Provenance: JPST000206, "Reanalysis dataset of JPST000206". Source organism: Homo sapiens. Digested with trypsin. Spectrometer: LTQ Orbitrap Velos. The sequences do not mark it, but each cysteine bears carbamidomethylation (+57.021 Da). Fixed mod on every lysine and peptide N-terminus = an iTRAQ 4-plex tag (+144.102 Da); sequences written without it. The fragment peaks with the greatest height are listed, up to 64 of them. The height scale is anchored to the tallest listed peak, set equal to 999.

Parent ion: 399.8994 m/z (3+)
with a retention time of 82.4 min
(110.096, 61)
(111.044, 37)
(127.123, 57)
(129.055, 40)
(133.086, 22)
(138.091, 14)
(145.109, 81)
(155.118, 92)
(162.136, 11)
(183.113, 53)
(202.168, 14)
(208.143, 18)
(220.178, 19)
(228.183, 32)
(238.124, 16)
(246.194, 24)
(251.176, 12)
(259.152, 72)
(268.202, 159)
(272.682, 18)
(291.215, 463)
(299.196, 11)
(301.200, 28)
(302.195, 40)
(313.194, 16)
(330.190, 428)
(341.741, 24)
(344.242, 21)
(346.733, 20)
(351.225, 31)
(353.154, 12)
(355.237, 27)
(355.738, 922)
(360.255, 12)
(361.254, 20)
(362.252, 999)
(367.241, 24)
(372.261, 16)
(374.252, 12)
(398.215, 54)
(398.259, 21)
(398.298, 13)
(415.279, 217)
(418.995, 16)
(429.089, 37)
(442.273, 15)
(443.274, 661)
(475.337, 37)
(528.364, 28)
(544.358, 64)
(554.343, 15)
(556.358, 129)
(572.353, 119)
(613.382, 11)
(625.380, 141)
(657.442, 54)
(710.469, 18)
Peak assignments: 291.215 = y1 +K, 362.252 = y2 +A, 475.337 = y3 +L, 259.152 = b1 +N, 330.190 = b2 +A, 443.274 = b3 +L, 556.358 = b4 +L, 344.242 = y2-18, 544.358 = y4-98, 272.682 = y4-98^2+, 657.442 = y5-98, 625.380 = b5-98, 302.195 = a2, 415.279 = a3, 528.364 = a4, 367.241 = precursor-98^3+, 145.109 = whole tag
Proposed sequence: NALLS(+79.97)LAK
Assignment confidence: almost certain
Calculated monoisotopic mass: 1196.6774 Da; Intensity explained: 62%; Bonds covered: 7 of 7; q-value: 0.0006; Order not shown by the fragments: none